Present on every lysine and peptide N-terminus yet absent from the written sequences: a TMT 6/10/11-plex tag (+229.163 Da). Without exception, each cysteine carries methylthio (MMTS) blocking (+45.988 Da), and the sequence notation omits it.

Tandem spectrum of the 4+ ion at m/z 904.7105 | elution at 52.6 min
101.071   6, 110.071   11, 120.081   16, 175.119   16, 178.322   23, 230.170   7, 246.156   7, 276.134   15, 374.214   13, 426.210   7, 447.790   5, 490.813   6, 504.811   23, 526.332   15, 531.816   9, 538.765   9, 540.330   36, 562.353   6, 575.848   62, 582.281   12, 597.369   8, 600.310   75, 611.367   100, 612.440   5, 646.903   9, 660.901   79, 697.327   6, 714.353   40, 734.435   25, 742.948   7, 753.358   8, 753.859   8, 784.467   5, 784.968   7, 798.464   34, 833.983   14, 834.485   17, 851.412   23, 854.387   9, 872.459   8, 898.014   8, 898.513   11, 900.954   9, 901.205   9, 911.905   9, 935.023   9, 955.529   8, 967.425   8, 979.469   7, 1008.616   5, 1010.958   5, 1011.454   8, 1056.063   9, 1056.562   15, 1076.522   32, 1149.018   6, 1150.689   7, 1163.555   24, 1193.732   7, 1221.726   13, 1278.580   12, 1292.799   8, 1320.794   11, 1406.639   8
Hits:
#1 RLLGPQNAAAVFQAQNSDVQDSPQHNPEQAR, probability 99%
Modified residues: only the fixed ones
Molecular formula: C150[13C]4H244N49[15N]O51
Explained intensity: 85%
Cleavages seen: 24 of 30
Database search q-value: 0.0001
Neutral mass: 3614.813 Da
Order not fixed by the main ion series: R1-L3, G4-Q6, S17-D18, P27-E28
Explained peaks: 175.119 is y1+, 246.156 is y2+, 374.214 is y3+, 600.310 is y5+, 714.353 is y6+, 851.412 is y7+, 426.210 is y7++, 979.469 is y8+, 1076.522 is y9+, 538.765 is y9++, 1163.555 is y10+, 582.281 is y10++, 1278.580 is y11+, 1406.639 is y12+, 753.358 is y13++, 854.387 is y15++, 1010.958 is y18++, 612.440 is b3+, 447.790 is b6++, 1008.616 is b7+, 504.811 is b7++, 540.330 is b8++, 1150.689 is b9+, 575.848 is b9++, 1221.726 is b10+, 611.367 is b10++, 1320.794 is b11+, 660.901 is b11++, 734.435 is b12++, 798.464 is b13++, 833.983 is b14++, 898.014 is b15++, 1056.063 is b18++, 697.327 is y6-NH3+, 531.816 is b8-NH3++, 1193.732 is a10+, 1292.799 is a11+, 276.134 is internal FQ, 101.071 is Imm-Q, 110.071 is Imm-H, 120.081 is Imm-F, 230.170 is intact tag, 753.859 is y13++ iso1, 834.485 is b14++ iso1, 898.513 is b15++ iso1, 1011.454 is y18++ iso1, 1056.562 is b18++ iso1

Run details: The sample comes from Mus musculus. Conditions of this sample: strain: C57BL/6J; material: quadriceps muscle; extract: TiO2 phosphopeptide enrichment (acetyl-lysine flow-through); sex: male; mixed groups: young, aged, aged + Corylin, pooled reference. Proteins were cut into peptides with trypsin. The instrument was Orbitrap Fusion Lumos.